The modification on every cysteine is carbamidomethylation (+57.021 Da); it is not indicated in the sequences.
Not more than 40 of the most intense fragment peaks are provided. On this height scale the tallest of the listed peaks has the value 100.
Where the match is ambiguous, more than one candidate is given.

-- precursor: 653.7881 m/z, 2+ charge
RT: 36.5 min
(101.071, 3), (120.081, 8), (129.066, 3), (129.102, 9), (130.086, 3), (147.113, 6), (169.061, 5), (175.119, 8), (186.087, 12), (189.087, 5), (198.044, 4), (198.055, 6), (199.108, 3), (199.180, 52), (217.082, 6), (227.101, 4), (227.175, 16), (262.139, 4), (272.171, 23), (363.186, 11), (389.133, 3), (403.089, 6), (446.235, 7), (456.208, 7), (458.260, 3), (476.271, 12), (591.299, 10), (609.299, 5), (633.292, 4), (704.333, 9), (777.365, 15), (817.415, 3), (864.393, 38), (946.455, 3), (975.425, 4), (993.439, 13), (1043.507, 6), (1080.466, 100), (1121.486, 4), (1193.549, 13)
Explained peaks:
m/z 147.113: y1
m/z 446.235: y4
m/z 609.299: y5
m/z 1121.486: y9
m/z 186.087: b2
m/z 129.102: y1-H2O
m/z 130.086: y1-NH3
m/z 169.061: b2-NH3
m/z 101.071: Q immonium
m/z 120.081: F immonium
Leading candidate: GQFSDYYGQNK
Est. probability: 90%
Modified residues: none; Monoisotopic mass: 1305.5626 Da; Intensity explained: 14%; Backbone bonds with an ion: 4 of 10; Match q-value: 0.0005; From protein: Sco1-related (A0A3Q0KE99); Position in protein: 203-213; Protein's organism: Schistosoma mansoni; Precursor neutral mass: 1305.562 Da; Stretches of unproven order: G1-Q2, F3-Y6, G8-N10
Looks chimeric with: ILSESGEDLTDK/2 at m/z 653.82, with b2 227.175, y2 262.139, y3 363.186, y4 476.271, y5 591.299, y7 777.365, y8 864.393, y9 993.439, y10 1080.466, y11 1193.549

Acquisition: Derived from Schistosoma mansoni. The sample: material: esophageal fragment of adult worm; time: adult, 45 days after mouse infection. Enzyme used for proteolysis: trypsin. Mass spectrometer: Q Exactive HF.